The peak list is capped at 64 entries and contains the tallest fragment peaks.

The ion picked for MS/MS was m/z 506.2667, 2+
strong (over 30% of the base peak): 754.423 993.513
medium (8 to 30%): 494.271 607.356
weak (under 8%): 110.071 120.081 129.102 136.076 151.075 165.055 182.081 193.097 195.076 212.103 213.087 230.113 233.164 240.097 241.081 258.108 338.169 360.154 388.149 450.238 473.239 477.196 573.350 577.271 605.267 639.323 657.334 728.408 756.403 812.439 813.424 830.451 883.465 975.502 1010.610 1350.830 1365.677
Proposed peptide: QEFIRVGY
ID confidence: secure
PTMs: none | Molecular formula: C47H70N12O13 | Theoretical neutral mass: 1010.5185 Da | Error: +0.3 ppm | Matched intensity: 48% | Bond coverage: 6 of 7 | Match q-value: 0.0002 | Measured neutral mass: 1010.519 Da
Peak identities: 120.081 imm F, 136.076 imm Y, 182.081 y(1)+, 230.113 a(2)+, 240.097 b(2)-H2O+, 241.081 b(2)-NH3+, 258.108 b(2)+, 338.169 y(3)+, 388.149 b(3)-NH3+, 494.271 y(4)+, 607.356 y(5)+, 657.334 b(5)-NH3+, 754.423 y(6)+, 756.403 b(6)-NH3+, 812.439 b(7)-H2O+, 813.424 b(7)-NH3+, 830.451 b(7)+, 883.465 y(7)+

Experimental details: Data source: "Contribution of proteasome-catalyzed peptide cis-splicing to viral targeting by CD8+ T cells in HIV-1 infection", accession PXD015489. Taxon: Homo sapiens. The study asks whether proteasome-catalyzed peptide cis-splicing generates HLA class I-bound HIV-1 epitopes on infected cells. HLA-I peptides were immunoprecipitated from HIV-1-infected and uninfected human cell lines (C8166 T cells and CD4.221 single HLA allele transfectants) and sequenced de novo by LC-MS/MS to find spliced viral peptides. Data were acquired on peptides that had not been treated with a protease. These spectra were measured on Orbitrap Fusion Lumos.